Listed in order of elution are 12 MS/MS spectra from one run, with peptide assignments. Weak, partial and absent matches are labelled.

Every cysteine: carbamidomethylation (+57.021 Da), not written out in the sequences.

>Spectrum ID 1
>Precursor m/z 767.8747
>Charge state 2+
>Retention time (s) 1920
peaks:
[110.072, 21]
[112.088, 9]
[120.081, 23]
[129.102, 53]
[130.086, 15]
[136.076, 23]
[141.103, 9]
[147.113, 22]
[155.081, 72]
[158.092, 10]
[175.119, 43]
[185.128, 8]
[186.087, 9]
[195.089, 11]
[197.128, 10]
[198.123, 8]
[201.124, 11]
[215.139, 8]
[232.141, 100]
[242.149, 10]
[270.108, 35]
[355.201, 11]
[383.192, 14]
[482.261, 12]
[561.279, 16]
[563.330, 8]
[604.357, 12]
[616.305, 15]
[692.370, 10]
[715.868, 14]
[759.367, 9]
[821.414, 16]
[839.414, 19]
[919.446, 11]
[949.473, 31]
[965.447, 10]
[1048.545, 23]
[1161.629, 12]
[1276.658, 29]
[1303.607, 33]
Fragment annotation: {"112.088": "imm. R-NH3", "136.076": "imm. Y", "158.092": "a3", "175.119": "y1", "186.087": "b3", "232.141": "y2", "242.149": "internal GAI", "561.279": "y9^2", "616.305": "y6", "759.367": "parent-NH3^2", "919.446": "b8", "965.447": "y8", "1303.607": "b12"}
Proposed peptides:
* GGAIDRYWPTADGR (prob. 0.90)
Mods: none
Theoretical neutral mass: 1533.7324 Da
From protein: Spermine synthase (SMS, P52788)
Residues: 117-130

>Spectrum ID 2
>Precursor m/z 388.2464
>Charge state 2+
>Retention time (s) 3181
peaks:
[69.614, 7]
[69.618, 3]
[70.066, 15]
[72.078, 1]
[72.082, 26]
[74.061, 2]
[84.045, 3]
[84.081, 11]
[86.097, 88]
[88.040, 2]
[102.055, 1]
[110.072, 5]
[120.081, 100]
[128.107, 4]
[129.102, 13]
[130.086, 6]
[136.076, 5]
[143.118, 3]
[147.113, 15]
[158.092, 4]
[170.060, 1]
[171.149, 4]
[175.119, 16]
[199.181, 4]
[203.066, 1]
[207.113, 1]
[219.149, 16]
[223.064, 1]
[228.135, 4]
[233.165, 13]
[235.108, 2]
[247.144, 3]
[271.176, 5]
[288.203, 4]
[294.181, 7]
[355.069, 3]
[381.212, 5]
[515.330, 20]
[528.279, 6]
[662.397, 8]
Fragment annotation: {"86.097": "imm. L/I", "120.081": "imm. F", "158.092": "y1-NH3", "175.119": "y1", "228.135": "internal GGL", "233.165": "a2", "271.176": "y2-NH3", "288.203": "y2", "515.330": "y5", "662.397": "y6"}
Proposed peptides:
* LFGGLLR (prob. 0.99)
Mods: none
Theoretical neutral mass: 774.4752 Da
From protein: Cartilage-associated protein (CRTAP, O75718)
Residues: 108-114

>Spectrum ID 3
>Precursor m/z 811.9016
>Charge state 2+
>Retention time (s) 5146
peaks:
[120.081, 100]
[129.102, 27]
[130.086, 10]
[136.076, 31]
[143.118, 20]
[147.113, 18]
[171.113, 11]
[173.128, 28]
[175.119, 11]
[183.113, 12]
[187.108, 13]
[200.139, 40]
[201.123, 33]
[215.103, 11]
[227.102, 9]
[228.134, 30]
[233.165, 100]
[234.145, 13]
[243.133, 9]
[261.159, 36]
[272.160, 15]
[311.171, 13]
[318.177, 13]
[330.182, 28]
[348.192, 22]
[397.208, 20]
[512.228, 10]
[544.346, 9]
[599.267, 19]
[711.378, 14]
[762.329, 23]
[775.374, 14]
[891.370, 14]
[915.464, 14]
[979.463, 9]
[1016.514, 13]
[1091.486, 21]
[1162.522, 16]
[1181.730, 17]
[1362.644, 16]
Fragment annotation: {"120.081": "imm. F", "129.102": "y1-H2O", "130.086": "y1-NH3", "136.076": "imm. Y", "147.113": "y1", "173.128": "internal IS-CO", "183.113": "internal IS-H2O", "201.123": "internal IS", "233.165": "a2", "234.145": "y2", "243.133": "internal LE", "261.159": "b2", "272.160": "internal SLA", "330.182": "b3-H2O", "348.192": "b3", "397.208": "y3", "599.267": "y5", "762.329": "y6", "891.370": "y7", "1091.486": "y9", "1162.522": "y10", "1362.644": "y12"}
Proposed peptides:
* FISLASLEYSDYSK (prob. 0.99)
Mods: none
Theoretical neutral mass: 1621.7876 Da
From protein: Translation initiation factor eIF2B subunit alpha (EIF2B1, Q14232)
Residues: 75-88

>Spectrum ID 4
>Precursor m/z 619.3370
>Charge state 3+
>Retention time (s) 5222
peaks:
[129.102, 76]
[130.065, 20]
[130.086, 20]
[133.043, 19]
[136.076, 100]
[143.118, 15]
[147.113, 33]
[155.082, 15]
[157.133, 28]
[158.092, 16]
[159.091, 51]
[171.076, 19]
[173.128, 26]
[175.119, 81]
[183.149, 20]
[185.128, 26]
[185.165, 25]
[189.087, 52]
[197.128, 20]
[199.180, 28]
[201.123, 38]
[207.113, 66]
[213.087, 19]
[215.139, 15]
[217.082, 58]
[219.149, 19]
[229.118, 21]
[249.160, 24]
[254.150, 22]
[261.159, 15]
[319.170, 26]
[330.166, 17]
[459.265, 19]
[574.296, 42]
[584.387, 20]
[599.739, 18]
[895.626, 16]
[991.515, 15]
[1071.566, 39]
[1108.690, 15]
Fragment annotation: {"129.102": "y1-H2O", "130.086": "y1-NH3", "133.043": "imm. C(cam)", "136.076": "imm. Y", "147.113": "y1", "189.087": "a2", "217.082": "b2", "330.166": "b3", "1071.566": "y9"}
Proposed peptides:
* SELALSALGGCVFYLKK (prob. 0.90)
Mods: only the fixed ones
Theoretical neutral mass: 1854.9914 Da
From protein: DNA mismatch repair protein Msh6 (MSH6, P52701)
Residues: 677-693

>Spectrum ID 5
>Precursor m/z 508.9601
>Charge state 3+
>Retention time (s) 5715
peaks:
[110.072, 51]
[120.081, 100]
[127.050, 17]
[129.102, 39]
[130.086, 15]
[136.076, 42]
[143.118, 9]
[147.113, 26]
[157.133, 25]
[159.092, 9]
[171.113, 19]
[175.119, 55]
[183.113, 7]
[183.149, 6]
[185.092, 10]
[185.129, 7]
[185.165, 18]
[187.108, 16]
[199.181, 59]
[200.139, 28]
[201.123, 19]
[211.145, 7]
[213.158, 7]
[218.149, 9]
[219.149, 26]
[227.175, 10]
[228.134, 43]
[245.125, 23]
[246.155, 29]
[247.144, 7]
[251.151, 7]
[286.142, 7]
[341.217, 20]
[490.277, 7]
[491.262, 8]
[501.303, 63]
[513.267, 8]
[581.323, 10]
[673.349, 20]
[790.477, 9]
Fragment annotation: {"129.102": "y1-H2O", "130.086": "y1-NH3", "147.113": "y1", "200.139": "y2-H2O", "201.123": "y2-NH3", "218.149": "y2", "251.151": "y5^2", "286.142": "b3", "501.303": "y5", "513.267": "b5", "673.349": "y7"}
Proposed peptides:
* GDINILLIGDPSVAK (prob. 0.90)
Mods: none
Theoretical neutral mass: 1523.8559 Da
From protein: DNA replication licensing factor MCM3 (MCM3, P25205)
Residues: 337-351

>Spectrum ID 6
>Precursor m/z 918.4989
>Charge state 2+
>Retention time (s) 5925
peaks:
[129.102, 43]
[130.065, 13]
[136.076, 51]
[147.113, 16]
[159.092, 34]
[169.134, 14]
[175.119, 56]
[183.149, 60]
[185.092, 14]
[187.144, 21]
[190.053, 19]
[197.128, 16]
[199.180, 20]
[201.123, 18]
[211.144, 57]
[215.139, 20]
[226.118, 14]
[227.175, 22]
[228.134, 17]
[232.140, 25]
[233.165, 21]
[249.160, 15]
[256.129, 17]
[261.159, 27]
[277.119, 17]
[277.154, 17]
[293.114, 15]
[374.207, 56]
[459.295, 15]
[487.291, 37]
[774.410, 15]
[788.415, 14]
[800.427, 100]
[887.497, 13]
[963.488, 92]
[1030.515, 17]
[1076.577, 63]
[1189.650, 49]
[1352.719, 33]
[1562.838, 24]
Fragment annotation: {"136.076": "imm. Y", "169.134": "internal VP-CO", "175.119": "y1", "183.149": "internal PL-CO", "185.092": "internal PS", "197.128": "internal VP", "199.180": "internal LI-CO", "211.144": "internal PL", "227.175": "internal LI", "249.160": "internal LY-CO", "256.129": "b3-H2O", "277.154": "internal LY", "374.207": "internal PLY", "487.291": "internal PLYL", "800.427": "y7", "963.488": "y8", "1076.577": "y9", "1189.650": "y10", "1352.719": "y11"}
Proposed peptides:
* SSVPLYLIYPSVENVR (prob. 0.90)
Mods: none
Theoretical neutral mass: 1834.9829 Da
From protein: Tyrosyl-DNA phosphodiesterase 1 (TDP1, Q9NUW8)
Residues: 433-448

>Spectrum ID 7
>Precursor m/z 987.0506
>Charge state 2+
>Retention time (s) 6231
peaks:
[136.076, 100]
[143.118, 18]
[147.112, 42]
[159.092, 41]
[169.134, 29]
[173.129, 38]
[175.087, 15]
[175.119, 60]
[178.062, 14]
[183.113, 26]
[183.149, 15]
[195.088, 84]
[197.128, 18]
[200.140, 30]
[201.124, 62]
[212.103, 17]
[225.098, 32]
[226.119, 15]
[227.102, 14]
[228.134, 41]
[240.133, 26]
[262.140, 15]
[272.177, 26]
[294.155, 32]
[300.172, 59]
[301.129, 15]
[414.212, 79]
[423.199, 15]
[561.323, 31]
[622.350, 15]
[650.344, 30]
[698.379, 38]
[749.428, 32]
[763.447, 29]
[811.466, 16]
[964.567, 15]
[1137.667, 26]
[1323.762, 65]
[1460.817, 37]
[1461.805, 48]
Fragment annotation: {"147.112": "y1", "159.092": "imm. W", "262.140": "y2", "272.177": "a2", "300.172": "b2", "414.212": "b3", "561.323": "y5", "622.350": "a5", "650.344": "b5", "698.379": "y6", "811.466": "y7", "1137.667": "y10", "1323.762": "y12", "1460.817": "y13"}
Proposed peptides:
* IWNVHSVLNVLHSLVDK (prob. 0.99)
Mods: none
Theoretical neutral mass: 1972.0894 Da
From protein: Eukaryotic translation initiation factor 3 subunit L (EIF3L, Q9Y262)
Residues: 221-237

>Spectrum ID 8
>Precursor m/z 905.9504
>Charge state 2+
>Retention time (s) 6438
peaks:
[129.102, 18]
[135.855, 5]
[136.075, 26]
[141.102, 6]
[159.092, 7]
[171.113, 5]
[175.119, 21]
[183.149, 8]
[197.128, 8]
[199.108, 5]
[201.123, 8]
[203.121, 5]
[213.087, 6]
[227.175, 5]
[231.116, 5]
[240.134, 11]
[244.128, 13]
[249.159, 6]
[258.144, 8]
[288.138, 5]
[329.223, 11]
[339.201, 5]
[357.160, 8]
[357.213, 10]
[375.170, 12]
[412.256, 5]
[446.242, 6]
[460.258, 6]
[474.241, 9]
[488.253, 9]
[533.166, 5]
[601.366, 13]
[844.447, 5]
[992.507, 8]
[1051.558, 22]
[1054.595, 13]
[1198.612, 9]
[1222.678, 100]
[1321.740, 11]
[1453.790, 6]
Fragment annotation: {"175.119": "y1", "201.123": "b2"}
Proposed peptides:
* LSAFFGNCPIFDIPGR (prob. 0.60)
* none of these (prob. 0.40)

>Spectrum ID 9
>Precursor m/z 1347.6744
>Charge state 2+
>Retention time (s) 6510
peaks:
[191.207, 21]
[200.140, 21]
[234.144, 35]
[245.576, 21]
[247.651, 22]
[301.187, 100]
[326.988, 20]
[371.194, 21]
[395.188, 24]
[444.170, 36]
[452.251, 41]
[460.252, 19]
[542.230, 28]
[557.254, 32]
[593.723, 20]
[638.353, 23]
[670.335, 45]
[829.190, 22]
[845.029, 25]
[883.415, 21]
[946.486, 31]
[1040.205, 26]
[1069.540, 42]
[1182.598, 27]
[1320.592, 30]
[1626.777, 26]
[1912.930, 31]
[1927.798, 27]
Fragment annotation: {"234.144": "y2", "371.194": "internal QEL", "444.170": "b4", "452.251": "y4", "557.254": "b5", "638.353": "y6", "670.335": "b6", "946.486": "b8", "1069.540": "y10", "1182.598": "y11"}
Proposed peptides:
* ADQELLLYSHDNIICGITSVAFSK (prob. 0.90)
Mods: only the fixed ones
Theoretical neutral mass: 2693.3371 Da
From protein: Guanine nucleotide-binding protein subunit beta-4 (GNB4, Q9HAV0)
Residues: 257-280

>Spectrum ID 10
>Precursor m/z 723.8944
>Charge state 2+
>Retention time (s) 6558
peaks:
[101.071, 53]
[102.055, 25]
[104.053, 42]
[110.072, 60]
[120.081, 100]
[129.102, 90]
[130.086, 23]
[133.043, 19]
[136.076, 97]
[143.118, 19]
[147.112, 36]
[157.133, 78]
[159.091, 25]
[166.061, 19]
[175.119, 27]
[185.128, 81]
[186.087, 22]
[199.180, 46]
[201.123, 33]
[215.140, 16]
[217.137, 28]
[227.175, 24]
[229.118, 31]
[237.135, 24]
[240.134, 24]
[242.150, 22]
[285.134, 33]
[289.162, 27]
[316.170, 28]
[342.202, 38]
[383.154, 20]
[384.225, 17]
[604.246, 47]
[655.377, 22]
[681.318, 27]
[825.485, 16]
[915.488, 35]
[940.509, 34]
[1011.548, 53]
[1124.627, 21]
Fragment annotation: {"102.055": "imm. E", "104.053": "imm. M", "129.102": "y1-H2O", "130.086": "y1-NH3", "133.043": "imm. C(cam)", "147.112": "y1", "199.180": "a2", "227.175": "b2", "342.202": "b3"}
Proposed peptides:
* LLDICAAMGLLEK (prob. 0.90)
Mods: only the fixed ones
Theoretical neutral mass: 1445.7622 Da
From protein: Probable bifunctional dTTP/UTP pyrophosphatase/methyltransferase protein (ASMTL, O95671)
Residues: 338-350

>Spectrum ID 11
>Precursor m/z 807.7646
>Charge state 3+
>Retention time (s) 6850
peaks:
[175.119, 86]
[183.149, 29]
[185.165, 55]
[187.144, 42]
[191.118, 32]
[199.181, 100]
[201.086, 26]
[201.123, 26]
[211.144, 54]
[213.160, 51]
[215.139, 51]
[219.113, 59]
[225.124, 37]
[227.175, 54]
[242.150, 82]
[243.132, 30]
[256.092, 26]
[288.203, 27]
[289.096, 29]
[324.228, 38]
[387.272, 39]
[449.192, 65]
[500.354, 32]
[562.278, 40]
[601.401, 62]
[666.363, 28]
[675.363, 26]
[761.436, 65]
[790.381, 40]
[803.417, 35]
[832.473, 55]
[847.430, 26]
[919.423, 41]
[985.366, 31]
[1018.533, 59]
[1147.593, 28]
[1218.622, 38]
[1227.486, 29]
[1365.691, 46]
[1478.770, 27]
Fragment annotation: {"175.119": "y1", "191.118": "a2", "219.113": "b2", "324.228": "internal PLL", "666.363": "y6", "803.417": "y7", "1218.622": "y11", "1365.691": "y12", "1478.770": "y13"}
Proposed peptides:
* FALCQPLLLFSSLQHGYSLAR (prob. 0.90)
Mods: only the fixed ones
Theoretical neutral mass: 2420.2675 Da
From protein: TBC1 domain family member 24 (TBC1D24, Q9ULP9)
Residues: 361-381

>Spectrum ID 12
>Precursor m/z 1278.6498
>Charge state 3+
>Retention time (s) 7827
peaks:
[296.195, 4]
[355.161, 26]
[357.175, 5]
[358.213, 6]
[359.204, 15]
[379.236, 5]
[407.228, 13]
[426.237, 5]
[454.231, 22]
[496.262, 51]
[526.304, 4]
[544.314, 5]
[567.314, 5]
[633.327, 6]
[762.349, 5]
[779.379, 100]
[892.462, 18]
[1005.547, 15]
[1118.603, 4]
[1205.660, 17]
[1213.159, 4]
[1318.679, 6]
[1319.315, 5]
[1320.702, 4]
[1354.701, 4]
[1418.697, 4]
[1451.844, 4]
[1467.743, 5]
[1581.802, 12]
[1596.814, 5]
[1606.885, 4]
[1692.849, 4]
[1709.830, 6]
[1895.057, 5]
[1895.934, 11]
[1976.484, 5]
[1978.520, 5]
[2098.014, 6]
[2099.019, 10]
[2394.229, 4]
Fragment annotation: {"296.195": "internal PVV", "358.213": "internal PLF", "359.204": "y3", "496.262": "y4", "544.314": "internal PLFSV", "762.349": "y7-NH3", "779.379": "y7", "892.462": "y8", "1005.547": "y9", "1205.660": "y11", "1467.743": "y13", "1581.802": "y14", "1895.934": "y16", "2098.014": "y18", "2099.019": "y18 13C"}
Proposed peptides:
* FGTPLFSVYDNLSPVVTTWQNFDSLLIPADHPSR (prob. 0.90)
Mods: none
Theoretical neutral mass: 3832.9101 Da
From protein: Phenylalanine--tRNA ligase, mitochondrial (FARS2, O95363)
Residues: 105-138

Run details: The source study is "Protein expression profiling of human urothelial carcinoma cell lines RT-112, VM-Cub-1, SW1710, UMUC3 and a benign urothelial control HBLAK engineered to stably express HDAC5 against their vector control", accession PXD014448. The biological material was derived from Homo sapiens. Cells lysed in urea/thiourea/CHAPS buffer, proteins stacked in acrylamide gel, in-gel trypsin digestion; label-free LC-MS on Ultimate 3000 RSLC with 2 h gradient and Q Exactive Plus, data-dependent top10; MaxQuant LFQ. Experimental condition: strain: UM-UC-3; material: cultured cells; genotype: empty vector control; health: urothelial carcinoma; medium: DMEM GlutaMAX with 10% fetal calf serum. Protease for the digest: trypsin. Fragmented using HCD.